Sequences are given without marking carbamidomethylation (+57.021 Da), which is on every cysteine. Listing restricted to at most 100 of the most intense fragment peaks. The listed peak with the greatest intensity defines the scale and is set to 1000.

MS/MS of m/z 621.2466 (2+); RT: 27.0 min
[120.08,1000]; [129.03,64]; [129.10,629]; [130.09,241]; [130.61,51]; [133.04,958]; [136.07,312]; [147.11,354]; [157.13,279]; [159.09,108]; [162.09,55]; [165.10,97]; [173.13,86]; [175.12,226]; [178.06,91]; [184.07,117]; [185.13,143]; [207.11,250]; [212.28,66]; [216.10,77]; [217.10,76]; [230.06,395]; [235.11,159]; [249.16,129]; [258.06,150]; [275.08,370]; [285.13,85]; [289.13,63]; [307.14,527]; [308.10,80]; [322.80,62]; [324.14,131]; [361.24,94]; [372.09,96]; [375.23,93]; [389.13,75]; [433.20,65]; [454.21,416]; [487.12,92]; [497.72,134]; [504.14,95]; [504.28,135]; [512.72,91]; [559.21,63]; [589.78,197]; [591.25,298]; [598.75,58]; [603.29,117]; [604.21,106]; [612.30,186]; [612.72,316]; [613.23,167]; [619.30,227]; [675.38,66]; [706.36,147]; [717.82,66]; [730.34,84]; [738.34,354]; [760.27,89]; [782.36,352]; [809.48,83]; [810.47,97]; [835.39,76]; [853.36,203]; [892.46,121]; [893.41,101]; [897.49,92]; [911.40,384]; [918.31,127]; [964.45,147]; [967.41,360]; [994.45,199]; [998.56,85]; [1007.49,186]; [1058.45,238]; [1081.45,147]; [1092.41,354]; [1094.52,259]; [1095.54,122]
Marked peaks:
147.11: y1
307.14: y2
454.21: y3
738.34: y5
853.36: y6
967.41: y7
1081.45: y8
275.08: b2
389.13: b3
504.14: b4
129.10: y1-H2O
130.09: y1-NH3
289.13: y2-H2O
258.06: b2-NH3
372.09: b3-NH3
487.12: b4-NH3
918.31: b7-NH3
133.04: a1
120.08: immonium F
Sequence: CNNDFHFCK [high, 99%]
Modifications: only the fixed ones | Molecular formula: C52H72N16O16S2 | Monoisotopic mass: 1240.4754 Da | Mass error: +2.6 ppm | Share of listed intensity explained: 41% | Bonds covered: 7 of 8 | Species: Caenorhabditis elegans | Precursor neutral mass: 1240.479 Da | Termini: one end was not made by the enzyme | Residues the ladder does not order: F5-H6

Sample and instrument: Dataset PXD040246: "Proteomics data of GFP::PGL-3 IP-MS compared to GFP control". The sample analysed here came from Caenorhabditis elegans. Recorded for this sample: material: embryos; treatment: heat stress (26 °C); extract: GFP-Trap immunoprecipitation. Proteins were subjected to digestion with trypsin. Instrument used: Orbitrap Exploris 480. Fragmentation used: HCD.